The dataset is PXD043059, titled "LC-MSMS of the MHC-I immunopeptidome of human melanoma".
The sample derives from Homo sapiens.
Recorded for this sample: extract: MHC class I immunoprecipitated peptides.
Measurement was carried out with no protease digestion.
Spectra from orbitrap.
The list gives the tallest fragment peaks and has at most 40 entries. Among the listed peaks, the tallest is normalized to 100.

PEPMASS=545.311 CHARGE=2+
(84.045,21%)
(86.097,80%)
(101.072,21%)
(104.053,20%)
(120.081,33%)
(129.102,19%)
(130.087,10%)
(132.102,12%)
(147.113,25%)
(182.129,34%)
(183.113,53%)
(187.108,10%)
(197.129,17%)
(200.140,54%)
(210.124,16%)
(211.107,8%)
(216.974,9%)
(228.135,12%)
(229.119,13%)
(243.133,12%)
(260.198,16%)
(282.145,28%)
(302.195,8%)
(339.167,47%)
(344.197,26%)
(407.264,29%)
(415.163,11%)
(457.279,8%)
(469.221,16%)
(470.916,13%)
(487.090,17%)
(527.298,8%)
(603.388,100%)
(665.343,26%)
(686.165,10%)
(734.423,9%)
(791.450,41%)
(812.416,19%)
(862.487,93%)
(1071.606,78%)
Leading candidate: QVAGMPVFLK (prob. 0.99)
PTMs: none
Calculated monoisotopic mass: 1088.6052 Da
Backbone bonds with an ion: 7 of 9
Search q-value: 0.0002
Protein match: Serine dehydratase-like (SDSL, Q96GA7)
Species: Homo sapiens
Residues whose order the peaks leave open: Q1-V2, P6-V7
Ions assigned:
84.05	Q-NH3 immonium
86.10	L/I immonium
101.07	a1
104.05	M immonium
120.08	F immonium
129.10	y1-H2O
130.09	y1-NH3
147.11	y1
197.13	internal-PV
200.14	a2
210.12	b2-H2O
211.11	b2-NH3
228.14	b2
260.20	y2
282.15	b3-NH3
302.20	y5 2+
339.17	b4-NH3
344.20	internal-PVF
407.26	y3
457.28	internal-PVFL
469.22	b5-H2O
603.39	y5
665.34	b7-H2O
734.42	y6
791.45	y7
812.42	b8-H2O
862.49	y8